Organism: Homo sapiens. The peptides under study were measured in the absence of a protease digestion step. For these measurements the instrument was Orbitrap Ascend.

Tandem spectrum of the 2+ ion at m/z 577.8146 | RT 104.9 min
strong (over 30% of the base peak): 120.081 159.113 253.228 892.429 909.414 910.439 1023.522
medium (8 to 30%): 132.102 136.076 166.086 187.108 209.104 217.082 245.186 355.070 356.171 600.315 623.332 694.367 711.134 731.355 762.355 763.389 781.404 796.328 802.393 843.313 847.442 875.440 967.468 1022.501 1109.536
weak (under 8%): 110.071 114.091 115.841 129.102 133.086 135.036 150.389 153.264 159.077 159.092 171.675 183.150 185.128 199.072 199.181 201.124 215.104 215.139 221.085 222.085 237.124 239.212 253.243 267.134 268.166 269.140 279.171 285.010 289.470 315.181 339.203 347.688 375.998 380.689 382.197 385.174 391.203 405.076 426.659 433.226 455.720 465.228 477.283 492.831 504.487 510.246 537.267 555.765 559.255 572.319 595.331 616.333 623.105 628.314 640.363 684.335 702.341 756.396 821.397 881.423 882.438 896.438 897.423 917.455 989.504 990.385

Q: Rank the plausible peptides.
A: {"AHFPGLASELL": "confident"}

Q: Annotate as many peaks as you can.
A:
y1 132.10
y2 245.19
b2 209.10
b3 356.17
b5 510.25
b6 623.33
b7 694.37
b7(2+) 347.69
b8 781.40
b8(2+) 391.20
b9 910.44
b9(2+) 455.72
b10 1023.52
y1-H2O 114.09
b8-H2O 763.39
b8-H2O(2+) 382.20
b9-H2O 892.43
a6 595.33
PGL internal 268.17
PGLA internal 339.20
H immonium 110.07
F immonium 120.08

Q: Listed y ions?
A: y1 and y2.

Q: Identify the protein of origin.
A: Up-regulator of cell proliferation (URGCP, Q8TCY9), residues 644 to 654.

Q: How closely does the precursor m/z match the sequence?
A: The computed m/z is 577.8139; the error is therefore +1.3 ppm.

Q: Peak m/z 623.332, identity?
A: Ion b6 is the peak at m/z 623.332: the first 6 residues (AHFPGL), charge 1+.